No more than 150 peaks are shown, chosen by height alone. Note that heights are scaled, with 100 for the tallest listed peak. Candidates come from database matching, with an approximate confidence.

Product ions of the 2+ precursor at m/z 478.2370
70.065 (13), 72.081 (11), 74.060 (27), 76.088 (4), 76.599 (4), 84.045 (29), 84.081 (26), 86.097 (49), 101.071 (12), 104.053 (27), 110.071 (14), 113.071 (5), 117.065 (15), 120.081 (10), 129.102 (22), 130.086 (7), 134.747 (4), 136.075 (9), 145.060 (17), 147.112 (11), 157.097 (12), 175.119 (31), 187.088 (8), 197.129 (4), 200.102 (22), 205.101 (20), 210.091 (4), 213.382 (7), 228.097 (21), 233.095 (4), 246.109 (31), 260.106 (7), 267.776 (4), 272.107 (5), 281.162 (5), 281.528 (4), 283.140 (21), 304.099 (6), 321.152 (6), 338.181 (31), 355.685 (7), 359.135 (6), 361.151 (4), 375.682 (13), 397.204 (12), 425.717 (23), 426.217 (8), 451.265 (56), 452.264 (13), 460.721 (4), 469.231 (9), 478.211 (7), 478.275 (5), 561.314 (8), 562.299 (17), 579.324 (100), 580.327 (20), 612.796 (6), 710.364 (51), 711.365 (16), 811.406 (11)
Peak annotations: 175.119 y1 +R; 338.181 y2 +Y; 451.265 y3 +L; 579.324 y4 +Q; 710.364 y5 +M; 355.685 y5++; 811.406 y6 +T; 145.060 b2 +SG; 246.109 b3 +T; 321.152 y2-NH3; 561.314 y4-H2O; 562.299 y4-NH3; 397.204 y6-H2O++; 425.717 y7-H2O++; 228.097 b3-H2O; 359.135 b4-H2O; 117.065 a2; 469.231 precursor-H2O++; 205.101 int TM-CO; 233.095 int TM; 260.106 int MQ; 361.151 int TMQ; 74.060 imm T; 84.045 imm Q-NH3; 86.097 imm L/I; 101.071 imm Q; 104.053 imm M; 136.075 imm Y; 426.217 y7-H2O++ M+1; 580.327 y4 M+1; 711.365 y5 M+1
Rank 1: SGTMQLYR (0.99)
Precursor mass error: +0.2 ppm | Matched intensity: 71% | Backbone bonds with an ion: 6 of 7 | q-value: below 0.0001 | From protein: WD40-like Beta Propeller Repeat (SAMN05192545_1267, A0ABY0UB05) | Protein positions: 399-406 | Precursor neutral mass: 954.459 Da | Residues whose order the peaks leave open: S1-G2

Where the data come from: The sample was obtained from Maribacter sp. MAR_2009_72. The proteins had been digested by trypsin. The instrument was Q Exactive HF, and the fragmentation method was HCD.